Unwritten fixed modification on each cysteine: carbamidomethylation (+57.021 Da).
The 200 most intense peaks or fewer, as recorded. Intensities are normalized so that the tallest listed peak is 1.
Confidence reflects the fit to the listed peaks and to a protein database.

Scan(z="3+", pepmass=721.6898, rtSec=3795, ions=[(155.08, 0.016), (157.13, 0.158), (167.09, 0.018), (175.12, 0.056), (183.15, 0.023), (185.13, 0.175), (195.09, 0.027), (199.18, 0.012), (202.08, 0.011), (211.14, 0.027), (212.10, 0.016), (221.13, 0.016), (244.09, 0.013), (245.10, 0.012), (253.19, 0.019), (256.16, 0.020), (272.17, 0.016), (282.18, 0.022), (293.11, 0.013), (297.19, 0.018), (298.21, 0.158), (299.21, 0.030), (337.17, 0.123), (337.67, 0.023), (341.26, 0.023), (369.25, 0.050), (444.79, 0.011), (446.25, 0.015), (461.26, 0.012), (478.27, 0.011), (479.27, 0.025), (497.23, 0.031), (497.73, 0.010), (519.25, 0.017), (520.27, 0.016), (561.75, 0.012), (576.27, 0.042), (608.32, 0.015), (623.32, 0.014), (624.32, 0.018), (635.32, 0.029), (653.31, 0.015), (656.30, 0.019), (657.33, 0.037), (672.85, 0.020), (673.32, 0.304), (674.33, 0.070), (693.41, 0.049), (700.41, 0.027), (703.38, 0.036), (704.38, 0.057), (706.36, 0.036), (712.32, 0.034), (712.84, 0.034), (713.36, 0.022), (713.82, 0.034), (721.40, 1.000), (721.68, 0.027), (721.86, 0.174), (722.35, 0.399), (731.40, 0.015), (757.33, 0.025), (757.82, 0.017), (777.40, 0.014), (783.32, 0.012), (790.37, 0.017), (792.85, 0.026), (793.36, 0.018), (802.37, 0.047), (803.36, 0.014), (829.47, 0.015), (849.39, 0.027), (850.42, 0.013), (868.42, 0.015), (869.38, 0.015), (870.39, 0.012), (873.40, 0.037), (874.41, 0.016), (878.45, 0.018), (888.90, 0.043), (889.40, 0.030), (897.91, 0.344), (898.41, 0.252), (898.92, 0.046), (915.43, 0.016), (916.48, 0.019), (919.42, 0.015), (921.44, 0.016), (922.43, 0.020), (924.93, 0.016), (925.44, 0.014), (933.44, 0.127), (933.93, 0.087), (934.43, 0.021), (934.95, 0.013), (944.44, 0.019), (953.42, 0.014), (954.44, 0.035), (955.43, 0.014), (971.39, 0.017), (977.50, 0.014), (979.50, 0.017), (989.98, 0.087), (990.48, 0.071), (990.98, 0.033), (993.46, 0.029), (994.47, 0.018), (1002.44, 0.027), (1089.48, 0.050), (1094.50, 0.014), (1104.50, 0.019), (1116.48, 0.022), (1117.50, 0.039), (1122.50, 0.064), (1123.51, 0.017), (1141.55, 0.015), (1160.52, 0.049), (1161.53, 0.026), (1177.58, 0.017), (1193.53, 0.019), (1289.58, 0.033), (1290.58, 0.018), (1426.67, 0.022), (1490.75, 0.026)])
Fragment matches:
- 175.12: y1 +R
- 519.25: y4 +SQE
- 576.27: y5 +G
- 673.32: y6 +P
- 337.17: y6^2
- 802.37: y7 +E
- 873.40: y8 +A
- 1002.44: y9 +E
- 1089.48: y10 +S
- 1160.52: y11 +A
- 1289.58: y12 +E
- 713.82: y13^2 +H
- 757.33: y14^2 +S
- 792.85: y15^2 +A
- 849.39: y16^2 +L
- 897.91: y17^2 +P
- 933.44: y18^2 +A
- 989.98: y19^2 +L
- 185.13: b2 +AL
- 298.21: b3 +L
- 369.25: b4 +A
- 1490.75: b15
- 656.30: y6-NH3
- 888.90: y17-H2O^2
- 924.93: y18-NH3^2
- 157.13: a2
- 341.26: a4
- 155.08: internal PG
- 183.15: internal PL-CO
- 211.14: internal PL
- 282.18: internal LAP
- 299.21: b3+i
- 337.67: y6^2+i
- 674.33: y6+i
- 757.82: y14^2+i
- 793.36: y15^2+i
- 874.41: y8+i
- 889.40: y17-H2O^2+i
- 898.41: y17^2+i
- 898.92: y17^2+2i
- 925.44: y18-NH3^2+i
- 990.48: y19^2+i
- 990.98: y19^2+2i
- 1161.53: y11+i
- 1290.58: y12+i
Putative peptide: ALLAPLASHEASEAEPGSQER, confident
Formula: C91H147N27O34 | Matched intensity: 47% | Bond coverage: 17 of 20 | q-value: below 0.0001 | From protein: Kinesin light chain (Klc2, G3I2F0) | Location: 37-57 | Species: Cricetulus griseus | Order taken from the database: A1-L2, S18-E20

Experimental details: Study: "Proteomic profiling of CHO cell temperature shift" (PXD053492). The specimen is from Cricetulus griseus. The sample: strain: CHO-K1 (monoclonal antibody producing); material: cells; medium: SFM-II; treatment: temperature shift to 31 °C. The digest was prepared with trypsin. Fragmentation was carried out by HCD, with Orbitrap Eclipse as the instrument.